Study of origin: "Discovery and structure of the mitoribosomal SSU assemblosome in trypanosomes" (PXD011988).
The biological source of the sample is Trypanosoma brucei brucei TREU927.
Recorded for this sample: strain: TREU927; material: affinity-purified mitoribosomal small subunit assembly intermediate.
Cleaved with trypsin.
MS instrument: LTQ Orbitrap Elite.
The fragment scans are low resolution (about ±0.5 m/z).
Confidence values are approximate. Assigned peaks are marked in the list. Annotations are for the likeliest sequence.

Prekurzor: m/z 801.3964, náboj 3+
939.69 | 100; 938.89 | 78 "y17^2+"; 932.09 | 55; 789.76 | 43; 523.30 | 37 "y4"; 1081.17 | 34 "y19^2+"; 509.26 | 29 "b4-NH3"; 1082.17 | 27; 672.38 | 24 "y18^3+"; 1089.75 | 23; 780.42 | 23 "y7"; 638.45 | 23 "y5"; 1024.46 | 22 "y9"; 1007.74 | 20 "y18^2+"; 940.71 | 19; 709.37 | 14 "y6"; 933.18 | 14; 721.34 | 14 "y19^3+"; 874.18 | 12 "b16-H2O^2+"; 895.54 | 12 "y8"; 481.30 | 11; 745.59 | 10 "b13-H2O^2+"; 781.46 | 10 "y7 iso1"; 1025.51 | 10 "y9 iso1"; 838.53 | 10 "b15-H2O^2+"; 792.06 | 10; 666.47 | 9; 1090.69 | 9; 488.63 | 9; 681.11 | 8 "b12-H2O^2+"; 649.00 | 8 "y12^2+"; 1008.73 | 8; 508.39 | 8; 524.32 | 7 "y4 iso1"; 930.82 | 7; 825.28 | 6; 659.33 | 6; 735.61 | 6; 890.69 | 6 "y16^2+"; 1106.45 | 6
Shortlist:
* QLFHPEQLISGKEDAAN(deam)NYAR, highly likely, 85%
* QLFHPEQLISGKEDAANN(deam)YAR, less likely, 10%
Modifications: deamidation on N17
Elemental formula: C105H160N30O35
Calculated mass: 2401.1662 Da
Matched intensity: 52%
Source protein: Tubulin alpha chain (TB927.1.2340, Q4GYY5)
Residues: 85-105
Neutral mass: 2401.167 Da
Stretches of unproven order: Q1-L2, E6-I9, S10-K12, N18-R21